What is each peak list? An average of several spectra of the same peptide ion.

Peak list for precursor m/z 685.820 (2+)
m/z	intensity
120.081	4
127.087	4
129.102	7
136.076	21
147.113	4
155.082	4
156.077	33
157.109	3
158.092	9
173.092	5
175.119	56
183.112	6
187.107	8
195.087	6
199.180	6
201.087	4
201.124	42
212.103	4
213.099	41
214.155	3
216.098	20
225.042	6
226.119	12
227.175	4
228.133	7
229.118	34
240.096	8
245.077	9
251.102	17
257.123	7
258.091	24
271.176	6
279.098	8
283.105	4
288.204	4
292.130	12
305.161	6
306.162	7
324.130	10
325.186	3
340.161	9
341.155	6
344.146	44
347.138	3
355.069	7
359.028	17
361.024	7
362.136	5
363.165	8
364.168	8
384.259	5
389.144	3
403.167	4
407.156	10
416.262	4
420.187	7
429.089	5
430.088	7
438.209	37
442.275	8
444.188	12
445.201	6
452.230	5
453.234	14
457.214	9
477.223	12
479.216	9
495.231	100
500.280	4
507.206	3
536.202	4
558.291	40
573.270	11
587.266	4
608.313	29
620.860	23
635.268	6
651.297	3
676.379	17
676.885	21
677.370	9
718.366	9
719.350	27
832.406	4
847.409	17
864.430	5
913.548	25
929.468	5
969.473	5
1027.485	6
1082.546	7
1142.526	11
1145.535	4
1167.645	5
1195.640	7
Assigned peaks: 127.087: internal GP-CO; 136.076: imm(Y); 155.082: internal GP; 156.077: y1; 195.087: y2-H2O; 201.124: a2; 213.099: y2; 226.119: internal PQ; 229.118: b2; 245.077: internal ED; 251.102: internal DY-CO; 257.123: internal QQ; 279.098: internal DY; 292.130: internal YQ; 324.130: y3-NH3; 340.161: internal GPQG; 341.155: y3; 344.146: b3; 407.156: internal DYQ; 420.187: internal YQQ; 438.209: y4; 479.216: a4; 495.231: y5; 507.206: b4; 536.202: internal EDYQ; 608.313: y6; 635.268: b5; 719.350: y7-NH3; 847.409: y8-NH3; 864.430: y8; 1027.485: y9; 1142.526: y10
Ranked matches:
  VEDYQQIGPQGH (99%)
Monoisotopic mass: 1369.6262 Da
Explained intensity: 51%
Order not shown by the fragments: V1-E2

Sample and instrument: Derived from Escherichia coli. The spectra were recorded with HCD fragmentation.